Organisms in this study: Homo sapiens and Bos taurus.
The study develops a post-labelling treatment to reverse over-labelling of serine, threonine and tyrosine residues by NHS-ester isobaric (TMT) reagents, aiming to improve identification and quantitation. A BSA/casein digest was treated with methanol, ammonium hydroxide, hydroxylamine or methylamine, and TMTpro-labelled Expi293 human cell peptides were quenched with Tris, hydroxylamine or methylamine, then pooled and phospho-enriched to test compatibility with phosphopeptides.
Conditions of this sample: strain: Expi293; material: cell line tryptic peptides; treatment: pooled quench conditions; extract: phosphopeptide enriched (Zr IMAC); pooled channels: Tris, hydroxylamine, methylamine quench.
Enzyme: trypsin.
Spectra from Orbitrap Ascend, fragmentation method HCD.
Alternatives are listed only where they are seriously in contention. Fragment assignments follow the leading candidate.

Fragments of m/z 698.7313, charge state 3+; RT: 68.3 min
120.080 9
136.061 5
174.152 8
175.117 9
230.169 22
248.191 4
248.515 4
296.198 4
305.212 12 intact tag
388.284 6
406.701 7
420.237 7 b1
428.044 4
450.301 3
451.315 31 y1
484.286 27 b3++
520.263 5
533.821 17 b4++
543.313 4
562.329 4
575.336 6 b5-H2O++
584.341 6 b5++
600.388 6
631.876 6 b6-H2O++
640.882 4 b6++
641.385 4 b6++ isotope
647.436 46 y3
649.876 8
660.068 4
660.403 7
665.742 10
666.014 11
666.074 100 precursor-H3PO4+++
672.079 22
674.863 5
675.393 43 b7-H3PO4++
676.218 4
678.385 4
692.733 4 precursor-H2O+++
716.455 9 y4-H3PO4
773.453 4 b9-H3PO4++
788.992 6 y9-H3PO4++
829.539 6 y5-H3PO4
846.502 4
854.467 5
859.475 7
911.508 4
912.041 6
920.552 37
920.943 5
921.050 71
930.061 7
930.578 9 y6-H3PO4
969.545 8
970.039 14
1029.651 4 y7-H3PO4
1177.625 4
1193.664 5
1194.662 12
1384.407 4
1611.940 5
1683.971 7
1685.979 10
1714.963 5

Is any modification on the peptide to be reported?
Yes, the peptide is modified: a TMTpro tag on the N-terminus, a TMTpro tag on K2, phosphorylation on S7 and a TMTpro tag on K10.

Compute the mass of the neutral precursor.
Mass (neutral) 2093.172 Da, computed as (m/z − 1.00728) × 3.

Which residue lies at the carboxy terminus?
Lysine, i.e. K.

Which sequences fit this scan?
1. (tmtpro)-DK(tmtpro)DVTLS(ph)PVK(tmtpro) - 0.98

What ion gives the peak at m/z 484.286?
m/z 484.286, ion b3++, the first 3 residues (DKD), charge 2+.